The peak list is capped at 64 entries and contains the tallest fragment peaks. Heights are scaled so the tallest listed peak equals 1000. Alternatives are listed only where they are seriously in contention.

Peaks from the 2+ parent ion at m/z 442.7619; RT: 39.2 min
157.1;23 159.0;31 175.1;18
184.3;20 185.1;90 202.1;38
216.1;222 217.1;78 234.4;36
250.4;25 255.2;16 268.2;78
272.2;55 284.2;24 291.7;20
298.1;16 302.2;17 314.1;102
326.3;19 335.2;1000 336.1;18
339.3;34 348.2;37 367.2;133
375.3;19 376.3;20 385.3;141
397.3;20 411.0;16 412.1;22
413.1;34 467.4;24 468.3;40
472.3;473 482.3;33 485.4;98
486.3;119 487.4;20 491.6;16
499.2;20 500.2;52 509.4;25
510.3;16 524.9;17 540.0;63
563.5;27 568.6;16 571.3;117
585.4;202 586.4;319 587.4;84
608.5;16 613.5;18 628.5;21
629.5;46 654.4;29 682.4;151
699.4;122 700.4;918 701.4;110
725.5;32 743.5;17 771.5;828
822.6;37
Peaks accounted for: none made
Leading candidate: unassigned
Observed mass: 883.509 Da

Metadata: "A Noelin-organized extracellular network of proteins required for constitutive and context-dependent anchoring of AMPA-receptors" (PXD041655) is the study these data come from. Species listed for the study: Mus musculus and Rattus norvegicus. Experimental condition: method: Orbitrap Elite, nanoLC-MS/MS, CID top-10, positive; genotype: wild type; treatment: affinity purification with anti-His-tag antibody. Digested with trypsin. Frag. method: CID. Low-resolution MS/MS; allow 0.5 m/z on fragment masses.